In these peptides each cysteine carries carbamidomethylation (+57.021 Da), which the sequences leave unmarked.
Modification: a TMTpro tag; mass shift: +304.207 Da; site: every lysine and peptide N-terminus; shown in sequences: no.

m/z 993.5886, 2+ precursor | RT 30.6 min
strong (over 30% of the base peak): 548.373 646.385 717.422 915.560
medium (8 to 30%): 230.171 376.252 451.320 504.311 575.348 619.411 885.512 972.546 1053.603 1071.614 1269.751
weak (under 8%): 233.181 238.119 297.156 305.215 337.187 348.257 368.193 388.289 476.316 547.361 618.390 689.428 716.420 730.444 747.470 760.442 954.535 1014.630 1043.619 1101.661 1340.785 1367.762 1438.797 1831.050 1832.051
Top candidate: AQAAAPASVPAQAPK
Assignment confidence: secure
Modifications: only the fixed ones | Calculated monoisotopic mass: 1985.1555 Da | Precursor error: +3.6 ppm | Intensity explained: 92% | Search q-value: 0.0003 | Residues the ladder does not order: P6-A7, P10-A11
Explained peaks: y1 +K 451.320, y2 +P 548.373, y3 +A 619.411, y4 +Q 747.470, y6 +PA 915.560, y7 +V 1014.630, y8 +S 1101.661, y10 +PA 1269.751, y11 +A 1340.785, b1 +A 376.252, b2 +Q 504.311, b3 +A 575.348, b4 +A 646.385, b5 +A 717.422, b7 +PA 885.512, b8 +S 972.546, b9 +V 1071.614, b12 +PAQ 1367.762, b13 +A 1438.797, y4-NH3 730.444, b8-H2O 954.535, b9-H2O 1053.603, a1 348.257, a2 476.316, a4 618.390, a5 689.428, a9 1043.619, int(PAQ) 297.156, int(PAQA) 368.193, intact tag 305.215

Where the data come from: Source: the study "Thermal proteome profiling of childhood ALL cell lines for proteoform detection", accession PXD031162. Sample source (organism): Homo sapiens. Conditions of this sample: material: cells; health: childhood B cell precursor acute lymphoblastic leukemia; extract: soluble protein after heat treatment; fraction: 57. Digested with trypsin. The spectra come from Q Exactive HF, and fragmentation was by HCD.